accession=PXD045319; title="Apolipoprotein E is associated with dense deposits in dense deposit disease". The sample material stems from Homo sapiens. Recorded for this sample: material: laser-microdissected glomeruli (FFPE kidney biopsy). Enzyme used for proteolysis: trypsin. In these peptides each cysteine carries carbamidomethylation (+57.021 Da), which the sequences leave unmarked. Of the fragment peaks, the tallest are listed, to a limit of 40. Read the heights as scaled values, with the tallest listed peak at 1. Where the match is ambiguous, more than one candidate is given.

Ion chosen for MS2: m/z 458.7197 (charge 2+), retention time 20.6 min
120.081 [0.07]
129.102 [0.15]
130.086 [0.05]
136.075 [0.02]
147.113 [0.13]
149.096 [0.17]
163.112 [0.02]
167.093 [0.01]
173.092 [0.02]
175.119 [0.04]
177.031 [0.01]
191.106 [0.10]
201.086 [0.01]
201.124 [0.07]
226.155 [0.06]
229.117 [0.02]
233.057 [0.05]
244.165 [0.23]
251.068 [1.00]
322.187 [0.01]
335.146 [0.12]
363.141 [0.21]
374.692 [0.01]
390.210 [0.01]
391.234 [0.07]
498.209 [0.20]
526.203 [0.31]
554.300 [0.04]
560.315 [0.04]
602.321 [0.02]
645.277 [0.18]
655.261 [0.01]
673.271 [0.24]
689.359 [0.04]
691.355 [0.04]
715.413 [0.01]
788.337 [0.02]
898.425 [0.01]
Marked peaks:
mz,ion
120.081,imm F
129.102,y1-H2O
130.086,y1-NH3
136.075,imm Y
147.113,y1
226.155,y2-H2O
244.165,y2
335.146,a4
363.141,b4
374.692,y6^2
391.234,y3
498.209,a5
526.203,b5
554.300,y4
645.277,a6
655.261,b6-H2O
673.271,b6
691.355,y5
Best candidate: [Gln->pyro-Glu]-QGGHYFPK (almost certain)
PTMs: cyclisation to pyroglutamate on the N-terminus; Elemental formula: C44H57N11O11; Calculated mass: 915.4239 Da; Mass error: +1.0 ppm; Share of listed intensity explained: 56%; Bonds covered: 6 of 7; Protein: Glycine amidinotransferase, mitochondrial (GATM, P50440); Residues: 110-117; Species: Homo sapiens; Residues the ladder does not order: Q1-G2